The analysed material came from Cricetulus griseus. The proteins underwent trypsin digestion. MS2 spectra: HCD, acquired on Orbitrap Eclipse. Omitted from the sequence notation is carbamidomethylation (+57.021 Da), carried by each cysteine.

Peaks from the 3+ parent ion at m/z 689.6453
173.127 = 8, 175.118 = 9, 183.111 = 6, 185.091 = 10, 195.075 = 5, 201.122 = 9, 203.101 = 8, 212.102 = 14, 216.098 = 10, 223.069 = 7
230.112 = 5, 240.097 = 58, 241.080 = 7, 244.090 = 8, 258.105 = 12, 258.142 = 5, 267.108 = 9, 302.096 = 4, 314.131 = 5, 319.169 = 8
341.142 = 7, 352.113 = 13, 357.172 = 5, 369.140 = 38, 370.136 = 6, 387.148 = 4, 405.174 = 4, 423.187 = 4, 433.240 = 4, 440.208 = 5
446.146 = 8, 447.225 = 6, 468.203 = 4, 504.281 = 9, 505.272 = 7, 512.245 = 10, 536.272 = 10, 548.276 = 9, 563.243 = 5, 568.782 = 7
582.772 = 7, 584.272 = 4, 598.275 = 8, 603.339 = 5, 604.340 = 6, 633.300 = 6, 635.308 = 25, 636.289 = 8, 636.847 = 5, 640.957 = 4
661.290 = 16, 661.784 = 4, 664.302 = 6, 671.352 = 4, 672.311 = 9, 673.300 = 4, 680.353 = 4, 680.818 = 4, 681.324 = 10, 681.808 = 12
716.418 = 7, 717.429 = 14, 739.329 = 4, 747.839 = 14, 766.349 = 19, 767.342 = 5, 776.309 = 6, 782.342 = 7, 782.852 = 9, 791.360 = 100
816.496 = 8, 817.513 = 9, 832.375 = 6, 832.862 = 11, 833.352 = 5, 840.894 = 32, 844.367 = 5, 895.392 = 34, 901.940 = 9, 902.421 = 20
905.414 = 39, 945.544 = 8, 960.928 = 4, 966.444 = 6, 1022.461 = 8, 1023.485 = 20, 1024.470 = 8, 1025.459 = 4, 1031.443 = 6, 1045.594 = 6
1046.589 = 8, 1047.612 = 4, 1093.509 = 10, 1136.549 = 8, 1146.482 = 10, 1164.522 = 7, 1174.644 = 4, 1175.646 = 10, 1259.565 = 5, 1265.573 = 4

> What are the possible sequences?
EQEVSDNELKEMSTQGSR
Probability: 99%

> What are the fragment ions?
791.360 y14^2, 240.097 b2-H2O, 905.414 y16^2, 369.140 b3-H2O, 895.392 y8, 840.894 y15^2, 635.308 y6, 1023.485 y9, 766.349 y7, 747.839 y13^2, 681.808 y12-NH3^2, 258.105 b2, 681.324 y12-H2O^2, 512.245 y9^2, 216.098 int NE-CO, 548.276 y5, 782.852 y14-NH3^2, 175.118 y1, 446.146 int SDNE, 319.169 y3, 244.090 int NE, 782.342 y14-H2O^2, 568.782 y10^2, 241.080 b2-NH3, 832.375 y15-NH3^2, 633.300 y11^2, 447.225 y4, 357.172 int QEV, 230.112 a2, 258.142 int KE, 387.148 b3, 468.203 b4-H2O, 960.928 y17-NH3^2, 739.329 y13-NH3^2

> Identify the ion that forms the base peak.
That's y14^2 at m/z 791.360, in other words the last 14 residues (SDNELKEMSTQGSR), charge 2+.

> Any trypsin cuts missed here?
1; cleavage was missed after K10.